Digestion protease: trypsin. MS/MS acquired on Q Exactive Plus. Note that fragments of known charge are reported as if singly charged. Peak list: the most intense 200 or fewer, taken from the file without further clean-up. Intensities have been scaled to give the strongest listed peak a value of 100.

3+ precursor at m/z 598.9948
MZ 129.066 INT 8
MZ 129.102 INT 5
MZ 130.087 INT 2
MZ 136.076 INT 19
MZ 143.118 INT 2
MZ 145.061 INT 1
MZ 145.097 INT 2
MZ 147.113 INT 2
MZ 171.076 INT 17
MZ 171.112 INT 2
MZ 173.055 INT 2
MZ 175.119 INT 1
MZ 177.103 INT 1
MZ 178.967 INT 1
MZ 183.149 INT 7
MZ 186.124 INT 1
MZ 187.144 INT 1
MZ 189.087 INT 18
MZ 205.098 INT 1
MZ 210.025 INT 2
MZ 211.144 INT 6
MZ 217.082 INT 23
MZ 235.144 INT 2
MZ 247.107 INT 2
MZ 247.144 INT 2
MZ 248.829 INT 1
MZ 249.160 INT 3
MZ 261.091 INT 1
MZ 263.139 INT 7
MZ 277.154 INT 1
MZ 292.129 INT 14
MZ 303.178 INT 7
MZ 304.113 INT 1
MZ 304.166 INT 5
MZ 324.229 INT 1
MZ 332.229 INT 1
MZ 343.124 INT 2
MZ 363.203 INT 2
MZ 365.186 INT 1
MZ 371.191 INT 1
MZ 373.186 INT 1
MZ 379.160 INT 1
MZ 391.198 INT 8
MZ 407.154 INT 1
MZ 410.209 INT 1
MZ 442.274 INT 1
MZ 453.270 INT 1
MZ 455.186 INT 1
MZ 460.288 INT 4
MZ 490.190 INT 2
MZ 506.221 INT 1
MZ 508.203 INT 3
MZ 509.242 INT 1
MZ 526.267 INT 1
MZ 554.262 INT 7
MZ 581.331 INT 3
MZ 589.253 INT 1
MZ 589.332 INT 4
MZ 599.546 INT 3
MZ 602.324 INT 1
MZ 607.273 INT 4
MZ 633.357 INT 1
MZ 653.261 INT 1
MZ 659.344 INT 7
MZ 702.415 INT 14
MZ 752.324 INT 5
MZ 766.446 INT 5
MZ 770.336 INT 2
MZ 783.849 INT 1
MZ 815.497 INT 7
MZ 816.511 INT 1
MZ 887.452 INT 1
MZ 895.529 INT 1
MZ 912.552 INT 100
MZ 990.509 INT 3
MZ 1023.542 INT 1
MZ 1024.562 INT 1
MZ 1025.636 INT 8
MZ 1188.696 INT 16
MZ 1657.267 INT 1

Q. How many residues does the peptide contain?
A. 16 residues in total.

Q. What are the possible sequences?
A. TDSGFVYIPLLEQGKK
ID confidence: secure

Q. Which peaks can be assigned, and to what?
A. 129.102 -> y1-H2O; 130.087 -> y1-NH3; 136.076 -> immonium Y; 145.061 -> internal SG; 147.113 -> y1; 177.103 -> internal GF-CO; 183.149 -> internal IP-CO; 186.124 -> internal GK; 189.087 -> a2; 205.098 -> internal GF; 211.144 -> internal IP; 217.082 -> b2; 235.144 -> internal VY-CO; 247.144 -> internal FV; 249.160 -> internal YI-CO; 263.139 -> internal VY; 277.154 -> internal YI; 292.129 -> internal SGF; 304.113 -> b3; 304.166 -> internal GFV; 324.229 -> internal IPL; 332.229 -> y3; 343.124 -> b4-H2O; 371.191 -> internal LEQ; 391.198 -> internal SGFV; 407.154 -> internal DSGF; 410.209 -> internal FVY; 442.274 -> y4-H2O; 453.270 -> internal PLLE; 460.288 -> y4; 490.190 -> b5-H2O; 508.203 -> b5; 581.331 -> internal PLLEQ; 589.332 -> y5; 607.273 -> b6; 702.415 -> y6; 752.324 -> b7-H2O; 770.336 -> b7; 815.497 -> y7; 895.529 -> y8-NH3; 912.552 -> y8; 1025.636 -> y9; 1188.696 -> y10

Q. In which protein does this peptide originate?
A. Putative NADPH-dependent F420 reductase (NVIE_027500, A0A060HVF9), residues 131 to 146.

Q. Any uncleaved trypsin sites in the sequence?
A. Yes; the enzyme missed 1, after K15.